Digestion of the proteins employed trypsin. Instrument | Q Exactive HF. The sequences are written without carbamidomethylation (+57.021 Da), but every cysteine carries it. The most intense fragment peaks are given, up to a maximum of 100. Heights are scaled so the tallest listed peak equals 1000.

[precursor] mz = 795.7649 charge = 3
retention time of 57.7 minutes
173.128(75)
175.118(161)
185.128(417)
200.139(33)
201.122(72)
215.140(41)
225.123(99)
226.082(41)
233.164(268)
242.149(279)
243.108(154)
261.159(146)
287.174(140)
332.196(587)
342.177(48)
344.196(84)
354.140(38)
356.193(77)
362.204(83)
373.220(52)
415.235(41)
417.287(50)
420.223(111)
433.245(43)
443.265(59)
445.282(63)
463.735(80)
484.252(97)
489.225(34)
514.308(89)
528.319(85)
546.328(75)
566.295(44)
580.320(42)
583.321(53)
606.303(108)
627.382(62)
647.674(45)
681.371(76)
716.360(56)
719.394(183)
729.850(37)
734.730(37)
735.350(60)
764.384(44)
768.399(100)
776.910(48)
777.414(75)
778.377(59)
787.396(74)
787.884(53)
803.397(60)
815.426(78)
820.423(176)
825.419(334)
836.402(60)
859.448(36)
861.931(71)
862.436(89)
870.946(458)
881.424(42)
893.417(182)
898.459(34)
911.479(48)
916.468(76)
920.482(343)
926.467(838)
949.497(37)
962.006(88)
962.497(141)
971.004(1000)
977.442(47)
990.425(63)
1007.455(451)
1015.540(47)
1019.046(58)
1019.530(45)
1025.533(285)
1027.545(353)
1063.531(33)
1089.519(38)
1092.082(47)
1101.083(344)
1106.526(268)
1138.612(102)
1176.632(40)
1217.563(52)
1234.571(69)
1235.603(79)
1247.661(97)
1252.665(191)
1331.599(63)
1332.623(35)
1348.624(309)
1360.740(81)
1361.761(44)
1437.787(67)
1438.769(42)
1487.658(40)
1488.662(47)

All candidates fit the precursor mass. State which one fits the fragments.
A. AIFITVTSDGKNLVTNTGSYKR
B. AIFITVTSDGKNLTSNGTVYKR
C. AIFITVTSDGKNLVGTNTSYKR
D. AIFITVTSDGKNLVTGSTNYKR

Best fit: D

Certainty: 0.99
Fragment assignments:
971.004	y18(2+)
926.467	y8
332.196	b3
870.946	y16(2+)
185.128	b2
1027.545	y19(2+)
1101.083	y20(2+)
920.482	y17(2+)
825.419	y7
1025.533	y9
233.164	IF-CO internal
1252.665	y11
719.394	y13(2+)
820.423	y15(2+)
175.118	y1
261.159	IF internal
962.497	y18-NH3(2+)
1138.612	y10
768.399	y6
1247.661	b12
862.436	y16-NH3(2+)
962.006	y18-H2O(2+)
528.319	b5-H2O
344.196	FIT-H2O internal
362.204	FIT internal
1360.740	b13
463.735	y8(2+)
681.371	y5
173.128	TV-CO internal
777.414	y14(2+)+i
546.328	b5
201.122	TV internal
1437.787	y13
445.282	b4
627.382	b6-H2O
417.287	a4
776.910	y14(2+)
911.479	y17-H2O(2+)
1092.082	y20-H2O(2+)
580.320	y4
215.140	IT internal